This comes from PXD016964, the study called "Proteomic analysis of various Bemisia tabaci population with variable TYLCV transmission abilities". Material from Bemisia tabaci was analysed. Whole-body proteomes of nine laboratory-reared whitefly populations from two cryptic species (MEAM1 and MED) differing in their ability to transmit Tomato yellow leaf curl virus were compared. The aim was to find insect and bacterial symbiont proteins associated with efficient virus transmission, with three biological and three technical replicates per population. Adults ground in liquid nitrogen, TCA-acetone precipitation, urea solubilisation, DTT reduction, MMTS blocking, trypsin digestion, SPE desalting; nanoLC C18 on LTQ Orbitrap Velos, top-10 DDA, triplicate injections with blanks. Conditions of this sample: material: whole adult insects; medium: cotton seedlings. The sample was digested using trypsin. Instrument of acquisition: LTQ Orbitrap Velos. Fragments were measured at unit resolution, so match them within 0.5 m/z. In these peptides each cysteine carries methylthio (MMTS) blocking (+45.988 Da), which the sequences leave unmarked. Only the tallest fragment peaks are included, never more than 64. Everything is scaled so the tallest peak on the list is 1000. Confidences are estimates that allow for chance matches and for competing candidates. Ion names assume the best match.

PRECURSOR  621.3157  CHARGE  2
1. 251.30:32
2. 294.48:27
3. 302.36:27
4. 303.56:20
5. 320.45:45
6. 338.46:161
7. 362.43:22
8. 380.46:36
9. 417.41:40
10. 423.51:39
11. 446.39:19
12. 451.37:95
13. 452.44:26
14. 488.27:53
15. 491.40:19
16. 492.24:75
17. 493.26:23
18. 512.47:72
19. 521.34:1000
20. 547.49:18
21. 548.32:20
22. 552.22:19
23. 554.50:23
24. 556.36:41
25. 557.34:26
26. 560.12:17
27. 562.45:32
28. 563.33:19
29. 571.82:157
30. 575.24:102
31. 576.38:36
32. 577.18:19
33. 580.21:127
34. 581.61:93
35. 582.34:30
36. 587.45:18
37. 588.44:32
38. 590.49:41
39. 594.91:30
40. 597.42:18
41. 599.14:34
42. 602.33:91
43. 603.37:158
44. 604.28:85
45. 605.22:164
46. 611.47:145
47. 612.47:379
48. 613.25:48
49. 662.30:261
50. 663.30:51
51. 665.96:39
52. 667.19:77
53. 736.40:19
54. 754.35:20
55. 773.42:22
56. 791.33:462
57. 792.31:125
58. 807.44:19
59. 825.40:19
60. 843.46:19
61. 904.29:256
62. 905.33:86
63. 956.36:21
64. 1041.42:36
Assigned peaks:
ion	m/z
y4	488.27
y5	575.24
y6	662.30
y7	791.33
y8	904.29
y9	1041.42
y9²⁺	521.34
y10²⁺	571.82
b4	451.37
b5	580.21
b6	667.19
b7	754.35
b8	825.40
y7-H2O	773.42
p-H2O²⁺	612.47
b4 M+1	452.44
y5 M+1	576.38
y6 M+1	663.30
y7 M+1	792.31
y8 M+1	905.33
Peptide call: VTHLESSANQR (confident, 99%)
PTMs: none
Calculated mass: 1240.6160 Da
Precursor mass error: +0.7 ppm
Bonds covered: 8 of 10
Protein match: ACB domain-containing protein (BEMITA_LOCUS12535, A0A9P0F8I4)
Residues: 297-307
Protein's organism: Bemisia tabaci